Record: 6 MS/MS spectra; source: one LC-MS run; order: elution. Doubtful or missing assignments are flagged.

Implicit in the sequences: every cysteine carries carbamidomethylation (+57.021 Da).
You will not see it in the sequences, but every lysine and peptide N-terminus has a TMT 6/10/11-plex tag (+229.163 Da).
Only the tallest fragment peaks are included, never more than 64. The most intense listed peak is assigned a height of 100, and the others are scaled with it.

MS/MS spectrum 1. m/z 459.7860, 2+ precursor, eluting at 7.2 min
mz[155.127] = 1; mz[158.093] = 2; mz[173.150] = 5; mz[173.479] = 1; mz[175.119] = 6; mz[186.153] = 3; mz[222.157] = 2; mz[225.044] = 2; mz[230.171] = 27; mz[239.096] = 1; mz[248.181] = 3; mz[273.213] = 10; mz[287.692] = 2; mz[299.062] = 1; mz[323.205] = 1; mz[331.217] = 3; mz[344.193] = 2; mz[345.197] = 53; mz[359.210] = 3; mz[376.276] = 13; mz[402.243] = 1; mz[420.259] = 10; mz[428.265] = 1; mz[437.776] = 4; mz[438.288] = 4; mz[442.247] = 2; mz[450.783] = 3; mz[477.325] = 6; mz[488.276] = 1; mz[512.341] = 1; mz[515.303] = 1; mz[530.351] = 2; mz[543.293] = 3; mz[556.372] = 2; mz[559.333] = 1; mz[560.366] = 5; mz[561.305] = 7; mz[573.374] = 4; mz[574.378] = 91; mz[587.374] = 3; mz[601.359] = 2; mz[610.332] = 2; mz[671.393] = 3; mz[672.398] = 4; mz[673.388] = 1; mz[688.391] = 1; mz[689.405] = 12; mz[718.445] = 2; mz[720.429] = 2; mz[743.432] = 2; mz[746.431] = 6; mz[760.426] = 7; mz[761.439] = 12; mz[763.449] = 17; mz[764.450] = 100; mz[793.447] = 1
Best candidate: unknown

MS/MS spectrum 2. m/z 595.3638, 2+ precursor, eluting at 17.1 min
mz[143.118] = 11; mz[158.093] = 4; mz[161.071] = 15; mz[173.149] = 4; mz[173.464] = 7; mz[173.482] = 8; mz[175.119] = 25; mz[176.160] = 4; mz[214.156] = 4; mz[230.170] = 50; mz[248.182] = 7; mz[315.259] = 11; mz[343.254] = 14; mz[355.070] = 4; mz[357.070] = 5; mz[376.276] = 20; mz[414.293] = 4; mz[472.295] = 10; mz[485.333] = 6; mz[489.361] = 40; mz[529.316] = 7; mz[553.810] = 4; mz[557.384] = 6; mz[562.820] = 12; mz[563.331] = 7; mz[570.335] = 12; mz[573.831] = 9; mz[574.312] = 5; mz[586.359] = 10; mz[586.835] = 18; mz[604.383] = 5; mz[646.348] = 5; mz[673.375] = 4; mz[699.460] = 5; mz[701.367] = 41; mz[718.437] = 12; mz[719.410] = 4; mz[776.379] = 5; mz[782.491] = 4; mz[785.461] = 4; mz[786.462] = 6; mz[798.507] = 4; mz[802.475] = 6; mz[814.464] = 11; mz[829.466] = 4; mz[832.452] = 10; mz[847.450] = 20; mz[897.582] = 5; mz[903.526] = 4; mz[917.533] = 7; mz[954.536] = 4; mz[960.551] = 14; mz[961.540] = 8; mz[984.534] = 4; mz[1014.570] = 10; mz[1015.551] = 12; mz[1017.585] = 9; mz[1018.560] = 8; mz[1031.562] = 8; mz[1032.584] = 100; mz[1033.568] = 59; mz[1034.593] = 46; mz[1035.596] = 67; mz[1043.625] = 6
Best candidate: GLEGDLK [toss-up, 55%]
Peak assignments: y1 376.28 | y2 489.36 | y3 604.38 | y6 903.53 | b3 529.32 | b5 701.37 | b6 814.46 | a5 673.38 | parent-H2O++ 586.36 | intact tag 230.17

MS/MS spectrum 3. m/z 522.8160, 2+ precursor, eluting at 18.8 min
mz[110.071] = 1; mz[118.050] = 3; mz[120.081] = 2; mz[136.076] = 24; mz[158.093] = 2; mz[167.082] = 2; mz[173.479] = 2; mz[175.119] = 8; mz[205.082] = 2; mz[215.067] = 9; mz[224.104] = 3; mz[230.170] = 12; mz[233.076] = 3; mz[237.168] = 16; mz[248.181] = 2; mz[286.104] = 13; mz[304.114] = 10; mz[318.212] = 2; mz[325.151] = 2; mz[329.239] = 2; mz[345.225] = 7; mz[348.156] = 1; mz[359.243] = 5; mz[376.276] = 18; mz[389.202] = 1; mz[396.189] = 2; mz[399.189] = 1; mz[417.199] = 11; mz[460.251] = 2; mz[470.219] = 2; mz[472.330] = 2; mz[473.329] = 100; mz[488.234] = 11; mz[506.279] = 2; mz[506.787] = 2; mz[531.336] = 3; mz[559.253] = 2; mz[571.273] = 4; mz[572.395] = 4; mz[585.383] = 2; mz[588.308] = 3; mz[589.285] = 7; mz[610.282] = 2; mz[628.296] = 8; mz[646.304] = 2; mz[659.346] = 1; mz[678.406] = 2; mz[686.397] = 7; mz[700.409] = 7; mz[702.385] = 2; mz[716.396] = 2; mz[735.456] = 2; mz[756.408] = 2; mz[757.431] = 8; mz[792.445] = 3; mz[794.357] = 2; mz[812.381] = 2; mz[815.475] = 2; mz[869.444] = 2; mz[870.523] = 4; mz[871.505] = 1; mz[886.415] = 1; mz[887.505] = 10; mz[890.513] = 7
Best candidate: LIEDGLR [very likely, 90%]
Peak assignments: y1 175.12 | y3 345.23 | y4 460.25 | y6 702.39 | b3 585.38 | b4 700.41 | b5 757.43 | b6 870.52 | y1-NH3 158.09 | intact tag 230.17

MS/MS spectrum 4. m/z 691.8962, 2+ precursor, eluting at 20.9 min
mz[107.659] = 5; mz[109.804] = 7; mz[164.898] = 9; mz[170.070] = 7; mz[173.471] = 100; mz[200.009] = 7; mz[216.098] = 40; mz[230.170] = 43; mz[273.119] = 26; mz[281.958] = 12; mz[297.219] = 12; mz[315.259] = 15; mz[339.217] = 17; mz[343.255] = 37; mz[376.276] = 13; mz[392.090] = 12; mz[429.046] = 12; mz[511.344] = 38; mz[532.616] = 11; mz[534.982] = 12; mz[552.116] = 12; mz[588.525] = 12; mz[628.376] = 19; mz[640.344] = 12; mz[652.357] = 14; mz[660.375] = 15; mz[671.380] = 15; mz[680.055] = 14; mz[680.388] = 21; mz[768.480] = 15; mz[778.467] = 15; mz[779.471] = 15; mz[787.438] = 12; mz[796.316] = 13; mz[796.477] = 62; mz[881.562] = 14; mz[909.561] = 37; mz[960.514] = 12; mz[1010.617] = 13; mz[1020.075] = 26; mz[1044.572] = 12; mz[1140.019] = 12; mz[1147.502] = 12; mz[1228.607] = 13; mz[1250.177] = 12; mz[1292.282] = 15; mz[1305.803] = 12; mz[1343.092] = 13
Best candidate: unidentified

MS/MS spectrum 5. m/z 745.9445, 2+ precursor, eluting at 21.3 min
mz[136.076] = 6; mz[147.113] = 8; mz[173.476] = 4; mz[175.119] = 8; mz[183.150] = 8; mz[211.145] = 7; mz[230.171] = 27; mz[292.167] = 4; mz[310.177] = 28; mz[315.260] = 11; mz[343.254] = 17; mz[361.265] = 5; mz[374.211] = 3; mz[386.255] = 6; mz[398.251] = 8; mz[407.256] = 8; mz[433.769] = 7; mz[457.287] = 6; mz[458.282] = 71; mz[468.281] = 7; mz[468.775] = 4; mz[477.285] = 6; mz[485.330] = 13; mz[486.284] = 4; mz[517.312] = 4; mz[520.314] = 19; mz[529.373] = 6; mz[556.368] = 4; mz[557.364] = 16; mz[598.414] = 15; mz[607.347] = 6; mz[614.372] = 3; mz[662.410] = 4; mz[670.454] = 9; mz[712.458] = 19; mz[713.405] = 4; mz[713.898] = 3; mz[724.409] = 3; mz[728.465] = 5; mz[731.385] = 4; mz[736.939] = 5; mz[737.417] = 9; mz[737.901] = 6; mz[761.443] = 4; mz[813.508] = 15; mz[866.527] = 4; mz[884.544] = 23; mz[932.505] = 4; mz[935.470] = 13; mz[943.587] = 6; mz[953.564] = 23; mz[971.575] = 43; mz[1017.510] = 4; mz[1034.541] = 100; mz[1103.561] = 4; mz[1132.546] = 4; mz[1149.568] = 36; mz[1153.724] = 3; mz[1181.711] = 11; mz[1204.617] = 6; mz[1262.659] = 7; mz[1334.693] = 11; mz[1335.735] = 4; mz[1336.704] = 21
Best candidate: unknown
Seems to contain ions of: IDVGFGNSANLR [z=2] - y1 175.12 | b2 458.28 | b4 614.37 | y7 731.39 | b5 761.44 | b7 932.51 | y9 935.47 | y10 1034.54 | y11 1149.57 | b10 1204.62

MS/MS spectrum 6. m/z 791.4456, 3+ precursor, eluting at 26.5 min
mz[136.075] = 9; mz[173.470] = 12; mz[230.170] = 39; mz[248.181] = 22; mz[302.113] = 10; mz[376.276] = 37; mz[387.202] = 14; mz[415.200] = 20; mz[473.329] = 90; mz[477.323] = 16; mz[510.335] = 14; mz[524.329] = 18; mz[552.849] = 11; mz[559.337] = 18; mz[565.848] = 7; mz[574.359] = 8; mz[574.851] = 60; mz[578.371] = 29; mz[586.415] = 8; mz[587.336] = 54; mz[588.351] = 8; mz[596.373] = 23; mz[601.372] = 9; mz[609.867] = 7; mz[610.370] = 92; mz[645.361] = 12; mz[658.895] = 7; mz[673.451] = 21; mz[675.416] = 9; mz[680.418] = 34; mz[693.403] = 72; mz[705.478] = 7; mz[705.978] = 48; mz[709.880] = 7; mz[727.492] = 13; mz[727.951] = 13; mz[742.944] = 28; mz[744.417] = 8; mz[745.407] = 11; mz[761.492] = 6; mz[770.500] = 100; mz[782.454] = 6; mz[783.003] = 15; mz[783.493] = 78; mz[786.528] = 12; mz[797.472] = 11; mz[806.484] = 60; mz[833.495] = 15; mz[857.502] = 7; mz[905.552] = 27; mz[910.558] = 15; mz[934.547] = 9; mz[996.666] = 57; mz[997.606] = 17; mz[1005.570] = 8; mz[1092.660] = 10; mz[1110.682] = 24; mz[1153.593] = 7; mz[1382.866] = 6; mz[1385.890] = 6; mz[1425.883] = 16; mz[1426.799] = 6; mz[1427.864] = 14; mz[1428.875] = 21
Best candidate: no confident match

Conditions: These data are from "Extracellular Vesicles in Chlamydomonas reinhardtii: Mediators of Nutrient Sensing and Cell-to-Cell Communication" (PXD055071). Sample source (organism): Chlamydomonas reinhardtii. Sample details: material: extracellular vesicles from culture medium. Proteolysis: trypsin. MS instrument: Orbitrap Fusion | fragmentation: HCD.